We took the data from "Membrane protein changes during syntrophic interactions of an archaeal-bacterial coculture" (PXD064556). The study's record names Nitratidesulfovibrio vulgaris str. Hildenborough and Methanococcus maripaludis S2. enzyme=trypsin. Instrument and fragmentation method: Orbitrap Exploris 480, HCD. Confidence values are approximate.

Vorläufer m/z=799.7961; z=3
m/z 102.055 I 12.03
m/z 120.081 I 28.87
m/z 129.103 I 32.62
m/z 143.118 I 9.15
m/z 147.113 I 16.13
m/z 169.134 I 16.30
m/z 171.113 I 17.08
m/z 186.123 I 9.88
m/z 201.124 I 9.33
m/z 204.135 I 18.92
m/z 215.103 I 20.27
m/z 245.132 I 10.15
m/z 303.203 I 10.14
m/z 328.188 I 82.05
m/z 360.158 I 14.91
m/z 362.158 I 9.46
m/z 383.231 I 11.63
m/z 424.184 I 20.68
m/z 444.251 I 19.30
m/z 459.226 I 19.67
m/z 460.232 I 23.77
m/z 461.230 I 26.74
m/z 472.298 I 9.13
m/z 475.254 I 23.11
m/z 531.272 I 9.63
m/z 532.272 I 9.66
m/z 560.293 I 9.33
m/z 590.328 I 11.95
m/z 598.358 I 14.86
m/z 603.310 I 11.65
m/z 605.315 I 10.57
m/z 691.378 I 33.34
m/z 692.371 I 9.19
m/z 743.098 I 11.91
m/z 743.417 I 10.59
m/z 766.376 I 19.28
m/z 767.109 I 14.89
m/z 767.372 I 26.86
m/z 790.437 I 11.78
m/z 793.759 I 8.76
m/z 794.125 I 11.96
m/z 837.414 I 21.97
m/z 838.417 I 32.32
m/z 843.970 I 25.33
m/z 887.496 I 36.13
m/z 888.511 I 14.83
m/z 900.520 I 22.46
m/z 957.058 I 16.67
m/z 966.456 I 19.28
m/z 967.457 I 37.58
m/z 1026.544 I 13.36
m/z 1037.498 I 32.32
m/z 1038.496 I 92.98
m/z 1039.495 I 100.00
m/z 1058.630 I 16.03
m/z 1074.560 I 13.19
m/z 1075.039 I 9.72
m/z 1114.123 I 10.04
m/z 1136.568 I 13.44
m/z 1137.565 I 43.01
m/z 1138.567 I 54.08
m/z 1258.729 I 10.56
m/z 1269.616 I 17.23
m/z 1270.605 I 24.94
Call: VAADKLIGEEISIDGKDVVGKIK
Reliability: probable, 90%
PTMs: none; Formula: C106H185N27O35; Calculated mass: 2396.3526 Da; Error: +5.8 ppm; Bond coverage: 9 of 22; Taxon: Methanococcus maripaludis; Measured neutral mass: 2396.366 Da; Order not shown by the fragments: V1-A2, A3-K5, G8-E10, S12-I13, G15-I22
Annotation: 102.055 (imm. E); 129.103 (y1-H2O); 143.118 (a2); 147.113 (y1); 171.113 (b2); 472.298 (y9^2+); 598.358 (b6); 605.315 (b12-NH3^2+); 794.125 (precursor-NH3^3+); 843.970 (y16^2+); 900.520 (y17^2+); 957.058 (y18^2+); 1026.544 (b10); 1058.630 (y10); 1114.123 (y21^2+); 1258.729 (y12)